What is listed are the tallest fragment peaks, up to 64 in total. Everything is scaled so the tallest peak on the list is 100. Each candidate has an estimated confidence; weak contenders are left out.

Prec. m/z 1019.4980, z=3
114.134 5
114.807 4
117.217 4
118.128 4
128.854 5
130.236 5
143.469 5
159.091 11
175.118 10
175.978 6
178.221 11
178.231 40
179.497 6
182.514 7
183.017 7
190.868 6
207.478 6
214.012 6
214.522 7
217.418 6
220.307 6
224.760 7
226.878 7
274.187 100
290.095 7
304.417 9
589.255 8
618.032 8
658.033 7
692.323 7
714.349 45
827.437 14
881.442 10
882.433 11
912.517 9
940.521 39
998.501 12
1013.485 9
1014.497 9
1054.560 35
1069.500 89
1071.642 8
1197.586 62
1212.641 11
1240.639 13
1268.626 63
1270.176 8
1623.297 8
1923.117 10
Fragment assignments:
274.187,y(2)
1069.500,y(9)
1268.626,y(11)
1197.586,y(10)
714.349,b(7)
940.521,b(9)
1054.560,b(10)
827.437,b(8)
1240.639,b(11)
1212.641,a(11)
159.091,imm(W)
175.118,y(1)
881.442,y(7)
912.517,a(9)
1014.497,b(18)-NH3++
1013.485,parent-H2O+++
692.323,b(12)-NH3++
Sequence: GRLGSQDLLNWC[Carbamidomethyl]M[Oxidation]QIAKGMSYLEDVR, 0.90
Modifications: carbamidomethylation on C12 and oxidation on M13 | Elemental formula: C130H210N38O41S3 | Theoretical neutral mass: 3055.4678 Da | Error: +1.4 ppm | Explained intensity: 68% | Cleavages seen: 11 of 25 | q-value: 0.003 | From protein: Receptor tyrosine-protein kinase erbB-2 (ERBB2, P04626) | Protein positions: 815-840 | Species: Homo sapiens

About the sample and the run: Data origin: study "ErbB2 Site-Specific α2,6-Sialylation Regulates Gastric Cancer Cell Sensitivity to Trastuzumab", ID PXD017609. Organism: Homo sapiens. The study maps site-specific N-glycosylation of the ErbB2 receptor in gastric cancer cells and asks how ST6Gal1-mediated alpha2,6-sialylation affects trastuzumab sensitivity. ErbB2 was immunoprecipitated from NCI-N87 wild-type and three CRISPR ST6GAL1 knockout clones (two biological replicates), gel-purified and analysed by glycoproteomics. Sample details: material: ErbB2 immunoprecipitate, gel band. The protease here was trypsin. Fragmentation: HCD; instrument: Orbitrap Fusion.